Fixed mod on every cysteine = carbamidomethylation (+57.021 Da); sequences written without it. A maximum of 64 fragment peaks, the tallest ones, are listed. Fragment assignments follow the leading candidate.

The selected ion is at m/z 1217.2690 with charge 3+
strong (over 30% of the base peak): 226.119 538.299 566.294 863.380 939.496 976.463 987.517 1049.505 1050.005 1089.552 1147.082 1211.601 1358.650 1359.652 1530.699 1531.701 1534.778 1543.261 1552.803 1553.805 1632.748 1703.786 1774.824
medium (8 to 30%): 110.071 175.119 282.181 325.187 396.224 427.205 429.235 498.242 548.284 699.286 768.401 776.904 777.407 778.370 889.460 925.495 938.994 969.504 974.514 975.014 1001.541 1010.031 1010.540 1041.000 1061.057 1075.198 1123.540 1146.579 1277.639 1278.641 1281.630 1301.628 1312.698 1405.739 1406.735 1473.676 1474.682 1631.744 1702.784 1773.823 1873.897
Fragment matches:
110.071: immonium H
175.119: y1
226.119: int(PQ)
282.181: b3-H2O
325.187: int(PQV)
396.224: int(PQVA)
427.205: y3
429.235: b4
498.242: y4
538.299: a5
548.284: b5-H2O
566.294: b5
699.286: y5-NH3
776.904: b13^2
777.407: b13^2 iso1
778.370: b7
863.380: y6
889.460: b15^2
938.994: b16^2
939.496: b16^2 iso1
974.514: b17^2
975.014: b17^2 iso1
976.463: y7
1001.541: b9-H2O
1010.031: b18^2
1010.540: b18^2 iso1
1049.505: y19^2
1050.005: y19^2 iso1
1089.552: y8
1146.579: b21^2
1147.082: b21^2 iso1
1211.601: precursor-NH3^3
1277.639: b11
1278.641: b11 iso1
1301.628: y10
1358.650: y11
1359.652: y11 iso1
1405.739: b12
1406.735: b12 iso1
1473.676: y12
1474.682: y12 iso1
1530.699: y13
1531.701: y13 iso1
1534.778: b13-H2O
1552.803: b13
1553.805: b13 iso1
1631.744: y14
1632.748: y14 iso1
1702.784: y15
1703.786: y15 iso1
1773.823: y16
1774.824: y16 iso1
Likeliest peptide: VTVEHPDKLEEKFPQVAATGDGPDIIFW(diox)AHDR (confidence 90%)
Modifications: dioxidation on W28 | Molecular formula: C164H245N43O52 | Monoisotopic mass: 3648.7849 Da | Error: +0.1 ppm | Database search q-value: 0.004 | Protein match: Maltose/maltodextrin-binding periplasmic protein (malE, P0AEX9) | Observed mass: 3648.785 Da

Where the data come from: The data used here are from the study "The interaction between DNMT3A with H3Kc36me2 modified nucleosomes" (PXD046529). This one is from Homo sapiens. Sample details: material: recombinant DNMT3A1 (1-427) in complex with H3Kc36me2 nucleosomes; treatment: EDC/sulfo-NHS cross-linking; extract: gel bands above DNMT3A1 1-427, tryptic digest. Protease: trypsin. Acquisition instrument: Orbitrap Fusion Lumos.